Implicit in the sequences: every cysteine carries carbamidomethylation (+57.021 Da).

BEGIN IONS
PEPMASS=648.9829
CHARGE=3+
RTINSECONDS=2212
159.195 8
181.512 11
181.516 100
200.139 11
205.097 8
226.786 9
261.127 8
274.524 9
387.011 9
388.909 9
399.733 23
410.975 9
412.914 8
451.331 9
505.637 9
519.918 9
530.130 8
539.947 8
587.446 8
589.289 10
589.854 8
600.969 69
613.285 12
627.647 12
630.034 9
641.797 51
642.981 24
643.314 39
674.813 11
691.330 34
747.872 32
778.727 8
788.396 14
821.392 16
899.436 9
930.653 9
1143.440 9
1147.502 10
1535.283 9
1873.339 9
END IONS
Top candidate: FGVM[Oxidation]LVGPTGGGKTECYR, probability 0.90
Elemental formula: C84H133N23O26S2
Calculated monoisotopic mass: 1943.9234 Da
Share of listed intensity explained: 35%
Protein: AAA+ ATPase domain-containing protein (CHLRE_14g627576v5, A0A2K3CYE9)
Protein positions: 1788-1805
Protein's organism: Chlamydomonas reinhardtii
Residues the ladder does not order: P8-R18
Peaks accounted for: 205.097 (b2); 613.285 (y11^2); 627.647 (parent-64^3); 641.797 (y12^2); 642.981 (parent-18^3); 643.314 (parent-18^3 iso1); 691.330 (y13^2); 747.872 (y14^2); 821.392 (y15^2); 899.436 (y17^2)

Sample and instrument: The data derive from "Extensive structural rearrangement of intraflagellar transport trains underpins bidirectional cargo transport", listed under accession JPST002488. Species of origin: Chlamydomonas reinhardtii. Conditions of this sample: strain: CC-4422 (dhc1b-3, mt+); genotype: dhc1b-3 temperature-sensitive dynein-2 heavy chain mutant; material: cilia; treatment: 34 °C for 10 hours, in situ DSSO cross-linking; medium: Tris-acetate-phosphate (TAP); extract: DSSO cross-linked peptides, size exclusion chromatography fraction; fraction: SEC C4. Digestion was done with trypsin. The spectra were recorded on Orbitrap Eclipse.